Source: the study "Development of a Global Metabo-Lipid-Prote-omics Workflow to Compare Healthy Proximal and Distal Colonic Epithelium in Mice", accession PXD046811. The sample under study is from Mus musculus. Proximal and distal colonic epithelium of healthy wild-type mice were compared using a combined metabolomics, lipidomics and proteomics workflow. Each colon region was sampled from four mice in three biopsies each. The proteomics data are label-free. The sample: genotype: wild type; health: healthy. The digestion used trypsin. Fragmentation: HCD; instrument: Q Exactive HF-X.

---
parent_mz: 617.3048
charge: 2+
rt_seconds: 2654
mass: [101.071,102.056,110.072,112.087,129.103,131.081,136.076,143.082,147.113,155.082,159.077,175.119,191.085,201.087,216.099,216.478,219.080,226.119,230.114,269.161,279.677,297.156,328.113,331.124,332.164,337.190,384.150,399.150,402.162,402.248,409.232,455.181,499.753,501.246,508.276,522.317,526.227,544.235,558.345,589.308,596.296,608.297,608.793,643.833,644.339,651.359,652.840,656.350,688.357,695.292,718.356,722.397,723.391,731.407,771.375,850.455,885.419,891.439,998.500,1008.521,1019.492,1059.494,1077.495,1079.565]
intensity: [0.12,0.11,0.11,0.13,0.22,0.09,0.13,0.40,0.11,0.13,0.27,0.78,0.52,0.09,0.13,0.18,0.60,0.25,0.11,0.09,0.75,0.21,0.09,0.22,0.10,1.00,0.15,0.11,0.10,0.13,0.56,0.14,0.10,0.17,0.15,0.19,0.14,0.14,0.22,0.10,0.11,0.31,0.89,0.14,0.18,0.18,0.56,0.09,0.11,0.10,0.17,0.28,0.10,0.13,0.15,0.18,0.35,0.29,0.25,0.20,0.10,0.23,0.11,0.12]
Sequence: SMLNDDRLNR
Assignment confidence: very strong
PTMs: none | Calculated monoisotopic mass: 1232.5932 Da | Error: +1.5 ppm | Matched intensity: 41% | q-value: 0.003 | Source protein: Calcium-activated chloride channel regulator 1 (Clca1, Q9D7Z6) | Location: 317-326 | Taxon: Mus musculus | Neutral mass: 1232.595 Da | Termini: one end was not made by the enzyme
Fragment matches: 175.12: y1; 402.25: y3; 558.35: y4; 337.19: y5²⁺; 508.28: y8²⁺; 219.08: b2; 332.16: b3; 1059.49: b9; 656.35: y5-NH3; 771.38: y6-NH3; 885.42: y7-NH3; 998.50: y8-NH3; 499.75: y8-NH3²⁺; 191.09: a2; 608.30: precursor-H2O²⁺; 608.79: precursor-NH3²⁺; 112.09: immonium R-NH3